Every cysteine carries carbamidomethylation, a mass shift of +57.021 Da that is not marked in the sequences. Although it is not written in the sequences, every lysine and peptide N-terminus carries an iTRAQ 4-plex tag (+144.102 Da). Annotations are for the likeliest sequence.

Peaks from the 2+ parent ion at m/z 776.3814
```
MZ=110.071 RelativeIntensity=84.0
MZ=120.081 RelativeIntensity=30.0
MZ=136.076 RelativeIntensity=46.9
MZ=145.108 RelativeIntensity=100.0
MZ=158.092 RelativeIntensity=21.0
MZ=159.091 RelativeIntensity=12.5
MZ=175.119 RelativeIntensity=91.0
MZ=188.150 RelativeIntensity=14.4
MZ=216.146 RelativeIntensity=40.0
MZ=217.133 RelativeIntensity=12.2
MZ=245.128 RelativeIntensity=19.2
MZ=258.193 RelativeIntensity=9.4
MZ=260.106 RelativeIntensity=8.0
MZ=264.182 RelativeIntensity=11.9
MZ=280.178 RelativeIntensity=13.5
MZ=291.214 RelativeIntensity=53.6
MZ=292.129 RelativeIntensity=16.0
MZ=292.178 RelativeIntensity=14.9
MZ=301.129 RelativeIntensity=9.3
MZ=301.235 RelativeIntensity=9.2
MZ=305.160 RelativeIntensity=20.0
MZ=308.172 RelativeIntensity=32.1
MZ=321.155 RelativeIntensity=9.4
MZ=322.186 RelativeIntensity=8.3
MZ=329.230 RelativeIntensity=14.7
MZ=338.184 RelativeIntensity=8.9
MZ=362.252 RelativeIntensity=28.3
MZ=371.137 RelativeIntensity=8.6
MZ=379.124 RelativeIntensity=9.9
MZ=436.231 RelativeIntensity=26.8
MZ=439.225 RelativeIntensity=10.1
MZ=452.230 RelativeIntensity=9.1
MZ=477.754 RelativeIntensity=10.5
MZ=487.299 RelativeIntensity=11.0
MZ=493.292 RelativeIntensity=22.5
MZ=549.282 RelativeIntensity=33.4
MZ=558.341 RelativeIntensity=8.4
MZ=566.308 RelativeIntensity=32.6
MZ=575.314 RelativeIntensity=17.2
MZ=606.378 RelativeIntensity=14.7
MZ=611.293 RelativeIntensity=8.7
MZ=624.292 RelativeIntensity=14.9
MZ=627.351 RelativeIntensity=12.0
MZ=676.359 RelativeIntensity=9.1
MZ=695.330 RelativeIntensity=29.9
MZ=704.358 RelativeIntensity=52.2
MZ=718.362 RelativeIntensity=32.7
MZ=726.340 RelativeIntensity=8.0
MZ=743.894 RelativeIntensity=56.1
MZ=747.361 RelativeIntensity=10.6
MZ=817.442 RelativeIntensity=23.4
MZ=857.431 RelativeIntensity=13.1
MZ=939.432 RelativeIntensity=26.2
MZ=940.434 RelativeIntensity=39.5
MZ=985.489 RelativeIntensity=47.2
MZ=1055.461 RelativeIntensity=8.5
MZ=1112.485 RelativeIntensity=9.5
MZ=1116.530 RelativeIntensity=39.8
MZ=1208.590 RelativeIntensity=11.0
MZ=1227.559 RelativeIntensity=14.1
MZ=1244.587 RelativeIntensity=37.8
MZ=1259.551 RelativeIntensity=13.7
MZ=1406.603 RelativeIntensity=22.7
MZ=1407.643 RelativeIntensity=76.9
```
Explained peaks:
- y_1 +R, 175.119
- y_2 +F, 322.186
- y_4 +PF, 566.308
- y_6 +YQ, 857.431
- y_8 +GA, 985.489
- y_9 +M, 1116.530
- y_10 +Q, 1244.587
- b_1 +Y, 308.172
- b_2 +Q, 436.231
- b_4 +MG, 624.292
- b_5 +A, 695.330
- y_1-NH3, 158.092
- y_2-NH3, 305.160
- y_3-NH3, 452.230
- y_4-NH3, 549.282
- y_10-NH3, 1227.559
- a_1, 280.178
- int MGA, 260.106
- int GAY, 292.129
- imm. F, 120.081
- imm. Y, 136.076
- intact tag, 145.108
Assignment: YQMGAYQPFFR
Certainty: firm
Lower-ranked matches: none
Modifications: only the fixed ones; Monoisotopic mass: 1550.7462 Da; Measured neutral mass: 1550.748 Da

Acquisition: The sample was taken from Mus musculus. Sample conditions: material: sperm; itraq mix: Cmtm4 knockout and wild type. Peptides were produced with trypsin as the protease. What were the spectra measured on? Q Exactive.